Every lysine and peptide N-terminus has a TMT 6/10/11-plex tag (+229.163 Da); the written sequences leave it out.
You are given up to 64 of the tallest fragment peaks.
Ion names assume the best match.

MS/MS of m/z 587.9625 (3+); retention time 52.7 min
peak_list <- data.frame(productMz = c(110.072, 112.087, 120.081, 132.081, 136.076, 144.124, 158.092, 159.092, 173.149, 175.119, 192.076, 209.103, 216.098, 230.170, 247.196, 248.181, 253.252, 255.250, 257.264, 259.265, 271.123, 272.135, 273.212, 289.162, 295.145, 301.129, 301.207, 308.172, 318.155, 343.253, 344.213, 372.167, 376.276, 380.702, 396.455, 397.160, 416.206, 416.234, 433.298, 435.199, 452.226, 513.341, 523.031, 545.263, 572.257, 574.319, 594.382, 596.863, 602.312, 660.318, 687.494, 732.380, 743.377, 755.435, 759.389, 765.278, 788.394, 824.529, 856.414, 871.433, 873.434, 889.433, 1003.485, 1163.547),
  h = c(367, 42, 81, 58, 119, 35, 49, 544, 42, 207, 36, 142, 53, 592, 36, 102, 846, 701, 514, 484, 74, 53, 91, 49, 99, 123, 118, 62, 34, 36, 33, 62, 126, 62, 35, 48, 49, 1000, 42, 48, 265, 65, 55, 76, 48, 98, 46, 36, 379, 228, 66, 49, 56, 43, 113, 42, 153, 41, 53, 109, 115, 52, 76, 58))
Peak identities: {"y1": 175.119, "y2": 289.162, "y3": 452.226, "y4++": 295.145, "y5": 660.318, "y6": 759.389, "y7": 873.434, "b1": 301.207, "b2": 416.234, "b3": 602.312, "b4": 788.394, "b5": 889.433, "b6": 1003.485, "y1-NH3": 158.092, "y2-NH3": 272.135, "y3-NH3": 435.199, "y4-NH3": 572.257, "y7-NH3": 856.414, "b5-H2O": 871.433, "a1": 273.212, "a3": 574.319, "internal AH": 209.103, "internal TN": 216.098, "internal HY": 301.129, "internal VAH": 308.172, "internal AHY": 372.167, "immonium H": 110.072, "immonium R-NH3": 112.087, "immonium Y": 136.076, "immonium W": 159.092, "whole tag": 230.170}
Peptide call: ADWWTNVAHYNR
Confidence: 99%
Modified residues: only the fixed ones
Formula: C78[13C]4H113N22[15N]O21
Explained intensity: 57%
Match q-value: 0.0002
Organism: Pisum sativum
Precursor neutral mass: 1760.866 Da
Order not shown by the fragments: none

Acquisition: The analysed material came from Lathyrus oleraceus subsp. oleraceus. Recorded for this sample: material: seed protein isolate. The peptides come from proteins digested with trypsin. Note that the instrument was Q Exactive.